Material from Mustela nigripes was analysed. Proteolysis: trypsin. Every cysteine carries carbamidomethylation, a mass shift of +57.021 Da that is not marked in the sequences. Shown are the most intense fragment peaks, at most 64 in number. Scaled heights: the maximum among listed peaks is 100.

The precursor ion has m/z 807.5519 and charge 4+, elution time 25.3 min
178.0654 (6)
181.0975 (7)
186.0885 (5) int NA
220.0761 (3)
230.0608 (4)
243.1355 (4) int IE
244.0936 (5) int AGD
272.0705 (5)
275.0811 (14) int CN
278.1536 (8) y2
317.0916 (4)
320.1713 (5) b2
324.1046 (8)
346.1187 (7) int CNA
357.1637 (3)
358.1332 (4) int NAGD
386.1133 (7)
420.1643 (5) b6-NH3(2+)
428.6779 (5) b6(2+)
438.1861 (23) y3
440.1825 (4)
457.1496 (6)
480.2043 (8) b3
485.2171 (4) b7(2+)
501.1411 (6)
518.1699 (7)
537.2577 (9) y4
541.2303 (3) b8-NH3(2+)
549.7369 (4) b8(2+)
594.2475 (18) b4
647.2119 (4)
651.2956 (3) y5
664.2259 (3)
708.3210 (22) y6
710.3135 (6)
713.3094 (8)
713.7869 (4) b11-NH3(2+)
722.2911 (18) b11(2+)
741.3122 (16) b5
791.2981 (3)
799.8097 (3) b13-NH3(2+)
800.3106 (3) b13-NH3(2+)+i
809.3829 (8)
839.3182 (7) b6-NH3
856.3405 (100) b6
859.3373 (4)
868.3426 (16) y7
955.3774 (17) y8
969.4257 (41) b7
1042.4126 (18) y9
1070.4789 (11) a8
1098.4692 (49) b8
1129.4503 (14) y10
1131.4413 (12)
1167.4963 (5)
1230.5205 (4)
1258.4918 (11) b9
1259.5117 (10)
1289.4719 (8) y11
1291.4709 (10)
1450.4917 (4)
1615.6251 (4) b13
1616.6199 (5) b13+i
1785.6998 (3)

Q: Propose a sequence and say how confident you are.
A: RYCNFDIECNAGDYCCSSSCGNVCMK, high, 99%